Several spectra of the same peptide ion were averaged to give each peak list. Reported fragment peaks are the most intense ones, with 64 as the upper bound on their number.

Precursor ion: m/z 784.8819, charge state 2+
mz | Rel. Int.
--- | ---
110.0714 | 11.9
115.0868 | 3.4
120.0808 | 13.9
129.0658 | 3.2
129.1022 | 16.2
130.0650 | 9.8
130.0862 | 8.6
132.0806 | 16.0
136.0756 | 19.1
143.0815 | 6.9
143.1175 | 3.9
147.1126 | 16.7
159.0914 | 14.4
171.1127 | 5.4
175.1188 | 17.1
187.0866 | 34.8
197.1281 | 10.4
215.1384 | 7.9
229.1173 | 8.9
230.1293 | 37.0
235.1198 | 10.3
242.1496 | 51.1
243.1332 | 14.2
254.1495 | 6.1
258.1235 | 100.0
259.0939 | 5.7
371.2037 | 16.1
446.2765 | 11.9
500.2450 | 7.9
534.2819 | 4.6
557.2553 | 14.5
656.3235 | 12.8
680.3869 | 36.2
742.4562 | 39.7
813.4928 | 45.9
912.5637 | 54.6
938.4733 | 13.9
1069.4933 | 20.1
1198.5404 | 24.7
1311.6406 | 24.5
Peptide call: AWLEMEEPHWLK, 99%
Modifications: none | Elemental formula: C74H105N17O19S | Explained intensity: 47% | From protein: Iron-sulfur cluster assembly protein SufB (sufB, P77522) | Protein positions: 66-77 | Order taken from the database: A1-W2, P8-H9, W10-L11
Fragment matches:
* 110.0714 = imm. H
* 129.1022 = y1-H2O
* 130.0862 = y1-NH3
* 147.1126 = y1
* 159.0914 = imm. W
* 215.1384 = internal LE-CO
* 230.1293 = a2
* 235.1198 = internal PH
* 243.1332 = internal LE
* 258.1235 = b2
* 259.0939 = internal EE
* 371.2037 = b3
* 446.2765 = y3
* 500.2450 = b4
* 534.2819 = internal PHWL
* 656.3235 = y10++
* 680.3869 = y5
* 938.4733 = y7
* 1311.6406 = y10

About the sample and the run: The biological source of the sample is Escherichia coli. Fragment ions were generated by HCD.